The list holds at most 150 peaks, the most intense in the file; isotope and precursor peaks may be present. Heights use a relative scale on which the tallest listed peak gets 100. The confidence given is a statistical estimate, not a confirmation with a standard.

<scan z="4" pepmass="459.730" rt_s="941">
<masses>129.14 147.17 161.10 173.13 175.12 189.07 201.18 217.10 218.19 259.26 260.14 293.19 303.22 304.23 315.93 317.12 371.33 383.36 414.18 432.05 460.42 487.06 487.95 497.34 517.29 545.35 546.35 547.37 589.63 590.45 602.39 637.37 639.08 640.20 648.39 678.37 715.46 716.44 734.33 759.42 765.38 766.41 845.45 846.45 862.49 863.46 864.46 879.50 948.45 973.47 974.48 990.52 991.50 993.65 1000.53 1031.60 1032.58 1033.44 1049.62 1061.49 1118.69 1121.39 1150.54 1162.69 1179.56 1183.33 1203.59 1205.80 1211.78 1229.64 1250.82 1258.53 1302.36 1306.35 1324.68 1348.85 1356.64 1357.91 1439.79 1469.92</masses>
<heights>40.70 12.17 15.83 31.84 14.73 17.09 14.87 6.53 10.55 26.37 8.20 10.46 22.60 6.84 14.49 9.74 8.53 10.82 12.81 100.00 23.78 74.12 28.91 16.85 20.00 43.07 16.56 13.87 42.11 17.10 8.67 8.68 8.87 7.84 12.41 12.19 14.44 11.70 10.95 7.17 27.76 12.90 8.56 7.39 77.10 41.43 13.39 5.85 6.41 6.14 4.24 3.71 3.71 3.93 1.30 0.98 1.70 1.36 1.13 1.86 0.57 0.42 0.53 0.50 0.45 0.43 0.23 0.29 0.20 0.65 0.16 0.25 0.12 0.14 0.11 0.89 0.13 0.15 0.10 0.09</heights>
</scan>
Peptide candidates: {"SSKEILGMQPSEMDRK": "99%"}
Modifications: none | Theoretical neutral mass: 1834.8917 Da | Intensity explained: 53% | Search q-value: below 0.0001 | Observed mass: 1834.891 Da
Ion assignments: 129.14 (y1-H2O), 147.17 (y1), 175.12 (b2), 217.10 (b4^2+), 303.22 (y2 or b3), 383.36 (y6^2+), 414.18 (b4-H2O), 432.05 (y7^2+), 545.35 (b5), 546.35 (b5 M+1), 589.63 (y10^2+), 637.37 (y11-H2O^2+), 678.37 (y5), 715.46 (b7), 765.38 (y6), 766.41 (y6 M+1), 845.45 (b15^2+ or y7-NH3), 846.45 (b8), 862.49 (y7), 863.46 (y7 M+1), 973.47 (y8-NH3), 990.52 (y8)

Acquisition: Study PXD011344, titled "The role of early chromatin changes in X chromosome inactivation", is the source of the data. Sample from Mus musculus. The sample: strain: TX1072 female embryonic stem cell line or derived clone; material: embryonic stem cell nuclear extract; extract: anti-FLAG immunoprecipitation, on-bead digest. The enzyme used for digestion was trypsin. Setup: Orbitrap Fusion, HCD. Fragments were measured at unit resolution, so match them within 0.5 m/z.